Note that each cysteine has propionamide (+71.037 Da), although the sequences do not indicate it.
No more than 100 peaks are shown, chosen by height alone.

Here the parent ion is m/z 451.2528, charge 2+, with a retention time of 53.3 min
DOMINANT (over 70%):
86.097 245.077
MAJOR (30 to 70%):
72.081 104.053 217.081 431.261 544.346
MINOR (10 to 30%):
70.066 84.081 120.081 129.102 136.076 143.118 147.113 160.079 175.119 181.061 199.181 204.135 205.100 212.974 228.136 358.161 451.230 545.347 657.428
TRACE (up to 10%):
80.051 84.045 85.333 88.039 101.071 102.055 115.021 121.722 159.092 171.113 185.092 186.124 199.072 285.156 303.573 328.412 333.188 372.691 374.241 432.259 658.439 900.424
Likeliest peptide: DEILGGLGK
Confidence: 99%
Other possibilities: nothing close
Mods: none
Calculated mass: 900.4916 Da
Mass error: -0.7 ppm
Share of listed intensity explained: 62%
Bonds covered: 6 of 8
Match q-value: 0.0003
From protein: Coiled-coil-helix-coiled-coil-helix domain-containing protein 7 (CHCHD7, Q17Q91)
Taxon: Bos taurus
Ions assigned: 86.097 imm L/I, 245.077 b2, 217.081 a2, 431.261 y5, 544.346 y6, 84.081 imm K-NH3, 657.428 y7, 204.135 y2, 129.102 y1-H2O, 147.113 y1, 545.347 y6 isotope, 358.161 b3, 143.118 internal-LG-CO, 228.136 internal-LGG, 102.055 imm E, 171.113 internal-LG, 88.039 a1, 374.241 y4, 84.045 imm E-H2O, 186.124 y2-H2O, 285.156 internal-GGLG

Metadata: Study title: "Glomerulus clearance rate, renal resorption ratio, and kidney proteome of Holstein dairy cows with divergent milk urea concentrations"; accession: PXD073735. Source organism: Bos taurus. Recorded for this sample: strain: German Holstein; material: kidney cortex and medulla; medium: total mixed ration, 15% crude protein. Protease used: trypsin. Spectra were acquired on Q Exactive HF.